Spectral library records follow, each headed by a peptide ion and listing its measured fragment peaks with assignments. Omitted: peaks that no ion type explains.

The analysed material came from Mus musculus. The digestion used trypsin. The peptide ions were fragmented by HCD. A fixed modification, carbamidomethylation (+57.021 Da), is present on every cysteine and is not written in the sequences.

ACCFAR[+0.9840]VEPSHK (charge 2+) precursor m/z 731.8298
    (110.071,24) (immonium H)
    (129.102,27) (y1-H2O)
    (130.086,9) (y1-NH3)
    (133.043,31) (immonium C(cam))
    (147.113,16) (y1)
    (204.080,18) (a2)
    (232.075,60) (b2)
    (266.161,11) (y2-H2O)
    (280.111,20) (int CF-CO)
    (284.171,20) (y2)
    (308.106,13) (int CF)
    (321.068,9) (int CC)
    (322.150,7) (int PSH)
    (371.203,10) (y3)
    (379.142,21) (int CFA)
    (392.105,35) (b3)
    (450.245,17) (y4-H2O)
    (451.194,6) (int EPSH)
    (468.136,9) (int CCF)
    (468.256,100) (y4)
    (511.177,6) (a4)
    (539.174,11) (b4)
    (579.287,23) (y5-H2O)
    (597.298,28) (y5)
    (610.208,10) (b5)
    (696.366,47) (y6)
    (836.422,13) (y7-NH3)
    (853.452,7) (y7)
    (907.462,20) (y8-NH3)
    (924.487,10) (y8)
    (1054.530,12) (y9-NH3)
    (1071.554,7) (y9)
    (1214.560,12) (y10-NH3)
    (1231.587,6) (y10)
Confidence: high, 90%

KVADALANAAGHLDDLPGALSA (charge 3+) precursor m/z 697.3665
    (110.072,16) (immonium H)
    (127.087,5) (int PG-CO)
    (155.081,32) (int PG)
    (159.076,14) (y2-H2O)
    (173.128,13) (int LS-CO)
    (177.087,100) (y2)
    (183.113,5) (int LS-H2O)
    (201.123,29) (int LS)
    (226.118,42) (int PGA)
    (228.170,5) (b2)
    (272.160,11) (y3-H2O)
    (290.171,7) (y3)
    (299.208,6) (b3)
    (339.202,12) (int LPGA)
    (414.235,9) (b4)
    (426.234,6) (int PGALS)
    (515.282,13) (y6)
    (560.298,11) (b12++)
    (598.354,9) (b6)
    (616.841,6) (b13++)
    (669.394,5) (b7)
    (674.355,7) (b14++)
    (722.863,5) (b15-H2O++)
    (723.352,10) (b15-NH3++)
    (731.867,73) (b15++)
    (779.404,6) (b16-H2O++)
    (779.905,9) (b16-H2O++ M+1)
    (788.409,74) (b16++)
    (836.934,4) (b17++)
    (865.450,37) (b18++)
    (900.963,31) (b19++)
Confidence: very high, 99%